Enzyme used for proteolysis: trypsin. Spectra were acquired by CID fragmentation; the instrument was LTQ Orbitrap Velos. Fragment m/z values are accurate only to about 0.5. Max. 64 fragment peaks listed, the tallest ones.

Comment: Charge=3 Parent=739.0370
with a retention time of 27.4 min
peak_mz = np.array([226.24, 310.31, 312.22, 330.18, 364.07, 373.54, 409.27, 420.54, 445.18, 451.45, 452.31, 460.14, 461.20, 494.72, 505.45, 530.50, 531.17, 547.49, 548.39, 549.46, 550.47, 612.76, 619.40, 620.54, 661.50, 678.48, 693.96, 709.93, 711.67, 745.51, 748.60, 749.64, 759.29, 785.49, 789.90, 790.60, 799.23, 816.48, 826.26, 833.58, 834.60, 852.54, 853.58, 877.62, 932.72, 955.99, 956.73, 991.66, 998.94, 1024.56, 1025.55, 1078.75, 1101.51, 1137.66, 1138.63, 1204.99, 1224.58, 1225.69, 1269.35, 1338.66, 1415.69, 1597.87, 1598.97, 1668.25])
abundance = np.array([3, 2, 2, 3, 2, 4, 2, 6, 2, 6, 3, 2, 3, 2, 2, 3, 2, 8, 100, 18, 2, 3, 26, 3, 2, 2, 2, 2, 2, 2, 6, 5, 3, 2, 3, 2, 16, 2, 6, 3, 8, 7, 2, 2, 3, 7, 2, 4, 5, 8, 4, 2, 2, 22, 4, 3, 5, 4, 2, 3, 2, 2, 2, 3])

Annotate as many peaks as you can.
226.24 is y1++, 451.45 is y1, 530.50 is y2-H2O, 548.39 is y2, 549.46 is y2 isotope, 612.76 is b8++, 619.40 is y3, 620.54 is y3 isotope, 748.60 is y4, 799.23 is b11++, 852.54 is b4, 853.58 is b4 isotope, 877.62 is y5, 955.99 is y12++, 991.66 is y6, 1024.56 is b6, 1025.55 is b6 isotope, 1078.75 is y7, 1137.66 is b7, 1138.63 is b7 isotope, 1224.58 is b8, 1225.69 is b8 isotope, 1338.66 is b9

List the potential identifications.
#1 [+42.0106]-M[+15.9949]DDK[+304.2054]GDLSNEEAPK[+304.2054], high

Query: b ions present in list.
b4, b6, b7, b8, b9 and b11.

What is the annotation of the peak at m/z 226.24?
Identity of m/z 226.24: y1++ - the last residue (K), charge 2+.